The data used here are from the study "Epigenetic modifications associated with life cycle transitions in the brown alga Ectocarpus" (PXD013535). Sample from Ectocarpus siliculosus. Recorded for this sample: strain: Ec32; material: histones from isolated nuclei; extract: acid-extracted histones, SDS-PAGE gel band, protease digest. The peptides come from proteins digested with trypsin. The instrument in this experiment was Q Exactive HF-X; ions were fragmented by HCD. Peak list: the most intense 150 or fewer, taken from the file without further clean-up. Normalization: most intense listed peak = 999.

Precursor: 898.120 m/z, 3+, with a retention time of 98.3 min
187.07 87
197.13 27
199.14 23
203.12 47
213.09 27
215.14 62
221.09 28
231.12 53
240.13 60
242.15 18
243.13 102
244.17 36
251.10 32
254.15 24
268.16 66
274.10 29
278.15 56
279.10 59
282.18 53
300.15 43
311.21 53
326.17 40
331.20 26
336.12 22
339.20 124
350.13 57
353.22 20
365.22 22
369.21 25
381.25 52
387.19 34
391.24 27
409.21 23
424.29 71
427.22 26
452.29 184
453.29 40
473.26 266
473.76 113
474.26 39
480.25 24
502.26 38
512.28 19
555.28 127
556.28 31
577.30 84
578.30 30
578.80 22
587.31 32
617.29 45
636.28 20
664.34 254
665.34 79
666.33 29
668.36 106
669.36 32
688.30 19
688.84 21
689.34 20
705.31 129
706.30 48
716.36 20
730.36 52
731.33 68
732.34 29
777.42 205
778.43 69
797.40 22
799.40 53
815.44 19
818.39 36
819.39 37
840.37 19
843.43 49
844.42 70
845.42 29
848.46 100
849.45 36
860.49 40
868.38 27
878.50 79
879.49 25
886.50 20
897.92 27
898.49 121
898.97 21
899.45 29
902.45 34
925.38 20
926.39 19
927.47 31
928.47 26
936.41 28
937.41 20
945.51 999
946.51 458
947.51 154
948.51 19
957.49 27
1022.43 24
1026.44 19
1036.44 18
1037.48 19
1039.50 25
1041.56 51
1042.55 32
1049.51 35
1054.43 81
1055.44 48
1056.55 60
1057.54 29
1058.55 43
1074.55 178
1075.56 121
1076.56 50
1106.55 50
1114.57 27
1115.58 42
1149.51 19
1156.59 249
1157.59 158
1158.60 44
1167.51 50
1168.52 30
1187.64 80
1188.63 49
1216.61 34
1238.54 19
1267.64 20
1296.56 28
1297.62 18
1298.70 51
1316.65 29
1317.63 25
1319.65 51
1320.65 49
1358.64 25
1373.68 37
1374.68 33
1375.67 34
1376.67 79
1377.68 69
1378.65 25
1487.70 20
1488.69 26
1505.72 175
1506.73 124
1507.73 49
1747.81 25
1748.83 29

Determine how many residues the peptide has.
Residues: 25.

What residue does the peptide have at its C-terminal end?
The residue is lysine (K).

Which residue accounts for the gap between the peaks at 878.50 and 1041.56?
The match is tyrosine (Y): gap 163.06, residue mass 163.06.

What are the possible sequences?
APAVLPDLTYDYGELEPAISGEIMK [99%]

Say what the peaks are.
- GE internal, 187.07
- LT-H2O internal, 197.13
- PD internal, 213.09
- LT internal, 215.14
- YG internal, 221.09
- b3, 240.13
- EL internal, 243.13
- YD-CO internal, 251.10
- PAV internal, 268.16
- SGE internal, 274.10
- y2, 278.15
- YD internal, 279.10
- PAI internal, 282.18
- GEL internal, 300.15
- a4, 311.21
- LPD internal, 326.17
- DYG internal, 336.12
- b4, 339.20
- YGE internal, 350.13
- PAIS internal, 369.21
- PAVL internal, 381.25
- ISGE internal, 387.19
- y3, 391.24
- a5, 424.29
- PDLT internal, 427.22
- b5, 452.29
- b5 13C, 453.29
- y9++, 473.26
- y9++ 13C, 473.76
- y9++ 13C2, 474.26
- PAISGE internal, 555.28
- PAISGE internal 13C, 556.28
- y5, 577.30
- y6, 664.34
- y6 13C, 665.34
- PDLTYD internal, 705.31
- y7, 777.42
- y7 13C, 778.43
- y8, 848.46
- y8 13C, 849.45
- b9-H2O, 860.49
- b9, 878.50
- y9, 945.51
- y9 13C, 946.51
- y9 13C2, 947.51
- y9 13C3, 948.51
- b10, 1041.56
- y10-H2O, 1056.55
- y10-H2O 13C, 1057.54
- y10, 1074.55
- y10 13C, 1075.56
- y10 13C2, 1076.56
- b11, 1156.59
- b11 13C, 1157.59
- b11 13C2, 1158.60
- y11, 1187.64
- b12, 1319.65
- b12 13C, 1320.65
- b13, 1376.67
- b13 13C, 1377.68
- b14-H2O, 1487.70
- b14, 1505.72
- b14 13C, 1506.73
- b14 13C2, 1507.73

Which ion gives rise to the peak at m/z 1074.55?
The ion y10 gives the peak at m/z 1074.55; it corresponds to the last 10 residues (EPAISGEIMK), charge 1+.

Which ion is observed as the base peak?
Ion y9 is the peak at m/z 945.51: the last 9 residues (PAISGEIMK), charge 1+.